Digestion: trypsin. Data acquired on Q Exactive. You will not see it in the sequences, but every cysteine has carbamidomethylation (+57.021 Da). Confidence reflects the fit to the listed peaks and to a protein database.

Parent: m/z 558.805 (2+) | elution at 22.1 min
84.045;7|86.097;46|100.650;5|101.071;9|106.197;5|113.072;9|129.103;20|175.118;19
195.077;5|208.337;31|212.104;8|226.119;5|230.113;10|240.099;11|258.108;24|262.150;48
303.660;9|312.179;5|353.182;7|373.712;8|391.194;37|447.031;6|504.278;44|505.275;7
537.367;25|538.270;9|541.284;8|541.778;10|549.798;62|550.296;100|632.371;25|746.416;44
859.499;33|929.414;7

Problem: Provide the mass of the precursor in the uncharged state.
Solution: 1115.595 Da; that is (m/z − 1.00728) times 2.

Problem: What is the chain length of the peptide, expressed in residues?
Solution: Peptide length = 9 residues.

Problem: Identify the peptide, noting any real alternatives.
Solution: QEINKIESR
Certainty: confident, 99%
Other possibilities: none close

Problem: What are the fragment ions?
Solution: immonium E-H2O 84.05; immonium L/I 86.10; a1 101.07; y1 175.12; a2 230.11; b2-H2O 240.10; b2 258.11; y2 262.15; b3-H2O 353.18; y6²⁺ 373.71; y3 391.19; y4 504.28; p-H2O²⁺ 549.80; p-NH3²⁺ 550.30; y5 632.37; y6 746.42; y7 859.50